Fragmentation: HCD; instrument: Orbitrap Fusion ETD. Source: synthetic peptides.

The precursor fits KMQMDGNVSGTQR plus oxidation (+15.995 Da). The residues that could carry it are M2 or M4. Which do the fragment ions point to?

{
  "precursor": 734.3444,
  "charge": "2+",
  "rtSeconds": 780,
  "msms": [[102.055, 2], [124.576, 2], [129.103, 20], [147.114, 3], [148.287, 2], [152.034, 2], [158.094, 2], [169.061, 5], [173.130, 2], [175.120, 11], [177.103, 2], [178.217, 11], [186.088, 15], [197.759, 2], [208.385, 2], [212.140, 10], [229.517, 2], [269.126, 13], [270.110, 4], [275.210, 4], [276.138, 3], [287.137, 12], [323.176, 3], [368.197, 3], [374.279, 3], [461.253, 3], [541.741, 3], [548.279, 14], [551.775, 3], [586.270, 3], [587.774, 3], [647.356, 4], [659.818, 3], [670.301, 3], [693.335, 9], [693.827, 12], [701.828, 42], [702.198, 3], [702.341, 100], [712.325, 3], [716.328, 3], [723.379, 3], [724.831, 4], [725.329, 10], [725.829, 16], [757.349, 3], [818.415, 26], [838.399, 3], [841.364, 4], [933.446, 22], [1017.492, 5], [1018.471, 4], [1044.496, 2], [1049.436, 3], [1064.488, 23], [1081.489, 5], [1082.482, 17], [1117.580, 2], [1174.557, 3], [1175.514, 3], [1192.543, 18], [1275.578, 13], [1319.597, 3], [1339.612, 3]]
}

A fit to b2 at 276.138 and y11 at 1192.543 is obtained with M2 and not with M4. It is on M2, making the peptide KM(+15.99)QMDGNVSGTQR.

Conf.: 99%
Peak assignments: y1-NH3 (158.09) | y1 (175.12) | b2-CH4SO (212.14) | b2 (276.14) | y4 (461.25) | y5 (548.28) | b5-CH4SO (586.27) | y11-H2O++ (587.77) | y6 (647.36) | y12++ (670.30) | p-CH4SO++ (702.34) | p-H2O++ (725.33) | p-NH3++ (725.83) | y8 (818.42) | y9 (933.45) | b10 (1064.49) | y11-H2O (1174.56) | y11-NH3 (1175.51) | y11 (1192.54) | b12-H2O (1275.58) | y12 (1339.61)
Another precursor seems to contribute: GQTVNEDSM(+15.99)DVKK [z=2] - y1 (147.11) | b2 (186.09) | y2 (275.21) | b3 (287.14) | y3 (374.28) | y6 (723.38) | y7 (838.40) | y9 (1081.49)